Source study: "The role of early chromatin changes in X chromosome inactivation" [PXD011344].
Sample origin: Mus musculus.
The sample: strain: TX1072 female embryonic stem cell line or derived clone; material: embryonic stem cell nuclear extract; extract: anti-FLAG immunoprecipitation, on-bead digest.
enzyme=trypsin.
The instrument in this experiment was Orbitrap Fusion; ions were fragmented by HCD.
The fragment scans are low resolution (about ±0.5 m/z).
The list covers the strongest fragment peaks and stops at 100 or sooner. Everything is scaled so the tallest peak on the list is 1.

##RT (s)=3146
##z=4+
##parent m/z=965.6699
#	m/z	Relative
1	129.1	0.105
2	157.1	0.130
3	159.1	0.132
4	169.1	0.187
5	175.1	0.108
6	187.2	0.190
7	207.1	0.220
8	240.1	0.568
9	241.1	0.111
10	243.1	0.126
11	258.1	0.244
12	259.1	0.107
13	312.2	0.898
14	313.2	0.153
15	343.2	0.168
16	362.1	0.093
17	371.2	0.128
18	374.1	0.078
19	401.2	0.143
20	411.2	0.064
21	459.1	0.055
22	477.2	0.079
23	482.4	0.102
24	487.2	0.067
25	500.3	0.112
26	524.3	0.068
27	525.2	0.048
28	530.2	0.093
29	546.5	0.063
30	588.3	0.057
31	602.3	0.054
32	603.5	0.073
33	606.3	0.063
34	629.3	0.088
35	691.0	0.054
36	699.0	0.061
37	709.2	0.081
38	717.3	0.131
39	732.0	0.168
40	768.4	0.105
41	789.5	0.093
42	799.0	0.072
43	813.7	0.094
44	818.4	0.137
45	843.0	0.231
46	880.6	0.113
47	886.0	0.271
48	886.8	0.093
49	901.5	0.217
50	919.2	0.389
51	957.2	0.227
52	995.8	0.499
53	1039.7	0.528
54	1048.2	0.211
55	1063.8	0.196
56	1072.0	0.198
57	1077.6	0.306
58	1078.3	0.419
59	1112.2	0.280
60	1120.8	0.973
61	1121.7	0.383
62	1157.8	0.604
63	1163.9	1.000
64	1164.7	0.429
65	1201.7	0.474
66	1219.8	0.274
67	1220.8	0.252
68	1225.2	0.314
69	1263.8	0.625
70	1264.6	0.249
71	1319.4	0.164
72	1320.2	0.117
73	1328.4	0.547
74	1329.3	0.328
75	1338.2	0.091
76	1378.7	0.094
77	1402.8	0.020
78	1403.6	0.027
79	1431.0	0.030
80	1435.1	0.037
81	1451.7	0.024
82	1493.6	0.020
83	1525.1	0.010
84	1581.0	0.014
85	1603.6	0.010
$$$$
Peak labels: y1-H2O or y2++ 157.1 | a2 159.1 | b2-H2O 169.1 | y1 175.1 | b2 187.2 | b3-H2O 240.1 | b3 258.1 | y2 312.2 | a4 343.2 | b4 371.2 | y8++ or b5-H2O 482.4 | b5 500.3 | y4 524.3 | y10++ 603.5 | b6 629.3 | y17+++ 699.0 | y12++ 732.0 | y13++ or y7-H2O 789.5 | y20+++ 813.7 | y21+++ 843.0 | y22+++ 886.0 | y24+++ 957.2 | y25+++ 995.8 | y18++ 1112.2 | y28+++ 1120.8 | y29+++ 1163.9 | y31+++ 1225.2 | y21++ or b22++ 1263.8 | y22++ 1328.4 | y24++ 1435.1
Proposed peptides:
1. VSALEEDMDDVESSEEEEEEDEKLERVPSPDHR selected as M+1 (prob. 85%)
Modifications: none
Formula: C156H244N42O70S
Calculated monoisotopic mass: 3857.6545 Da
Protein: Pre-mRNA-splicing factor 38A (Prpf38a, Q4FK66)
Position in protein: 181-213
Species: Mus musculus
Measured neutral mass: 3858.650 Da (M+1 peak)
Residues whose order the peaks leave open: V1-S2, D7-M8, D10-V11, S14-E15, E17-D21, E22-K23, L24-S29, P30-D31